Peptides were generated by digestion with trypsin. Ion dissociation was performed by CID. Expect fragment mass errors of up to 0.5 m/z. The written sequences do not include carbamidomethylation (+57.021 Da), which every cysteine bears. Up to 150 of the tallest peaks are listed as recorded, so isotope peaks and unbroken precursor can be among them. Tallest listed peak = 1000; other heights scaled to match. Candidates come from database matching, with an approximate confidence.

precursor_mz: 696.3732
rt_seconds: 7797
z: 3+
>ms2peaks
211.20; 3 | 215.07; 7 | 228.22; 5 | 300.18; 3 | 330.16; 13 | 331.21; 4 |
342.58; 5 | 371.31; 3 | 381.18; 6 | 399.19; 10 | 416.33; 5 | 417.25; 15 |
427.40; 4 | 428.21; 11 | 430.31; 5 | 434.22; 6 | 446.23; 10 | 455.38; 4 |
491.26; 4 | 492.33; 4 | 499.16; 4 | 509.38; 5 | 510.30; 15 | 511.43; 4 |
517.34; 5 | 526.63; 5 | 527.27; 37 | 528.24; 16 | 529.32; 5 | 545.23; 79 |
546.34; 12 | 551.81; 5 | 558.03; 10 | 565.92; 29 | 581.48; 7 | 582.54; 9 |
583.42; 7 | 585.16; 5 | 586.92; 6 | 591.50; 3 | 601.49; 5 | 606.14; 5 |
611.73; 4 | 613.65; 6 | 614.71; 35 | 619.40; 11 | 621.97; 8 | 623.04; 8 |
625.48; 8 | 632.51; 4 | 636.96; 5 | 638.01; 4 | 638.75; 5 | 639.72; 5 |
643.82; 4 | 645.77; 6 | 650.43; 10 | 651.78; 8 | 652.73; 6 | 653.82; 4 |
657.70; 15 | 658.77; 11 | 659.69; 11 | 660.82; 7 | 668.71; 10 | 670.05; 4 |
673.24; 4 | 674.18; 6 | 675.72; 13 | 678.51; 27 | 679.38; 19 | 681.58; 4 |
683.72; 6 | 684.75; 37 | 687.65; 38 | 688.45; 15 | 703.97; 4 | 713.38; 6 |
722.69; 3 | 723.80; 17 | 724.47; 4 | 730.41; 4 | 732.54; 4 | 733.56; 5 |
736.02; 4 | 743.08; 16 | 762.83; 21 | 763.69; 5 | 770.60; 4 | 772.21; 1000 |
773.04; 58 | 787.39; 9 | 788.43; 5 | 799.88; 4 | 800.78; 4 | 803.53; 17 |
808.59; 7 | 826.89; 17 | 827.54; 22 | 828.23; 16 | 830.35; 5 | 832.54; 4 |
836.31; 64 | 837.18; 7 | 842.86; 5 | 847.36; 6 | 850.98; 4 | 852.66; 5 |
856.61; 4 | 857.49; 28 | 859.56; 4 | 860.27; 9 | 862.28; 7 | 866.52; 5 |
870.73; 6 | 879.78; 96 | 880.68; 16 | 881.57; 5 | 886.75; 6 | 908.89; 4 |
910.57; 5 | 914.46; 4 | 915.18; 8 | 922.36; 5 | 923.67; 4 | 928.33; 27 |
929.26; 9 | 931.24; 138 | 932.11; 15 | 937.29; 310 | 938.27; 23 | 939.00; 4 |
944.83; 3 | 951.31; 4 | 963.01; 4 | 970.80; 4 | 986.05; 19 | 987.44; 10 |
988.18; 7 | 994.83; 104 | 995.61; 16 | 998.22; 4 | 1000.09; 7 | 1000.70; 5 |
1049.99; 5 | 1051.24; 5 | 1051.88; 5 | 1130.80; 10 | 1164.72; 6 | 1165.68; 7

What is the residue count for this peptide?
Its length is 19 residues.

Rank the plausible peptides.
VDDSQPAFINDILKVEGVK
Est. probability: 99%

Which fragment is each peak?
- 527.27: b5-H2O
- 528.24: b5-H2O+i
- 545.23: b5
- 546.34: b5+i
- 614.71: y11(2+)
- 772.21: y14(2+)
- 836.31: y15(2+)
- 879.78: y16(2+)
- 937.29: y17(2+)
- 994.83: y18(2+)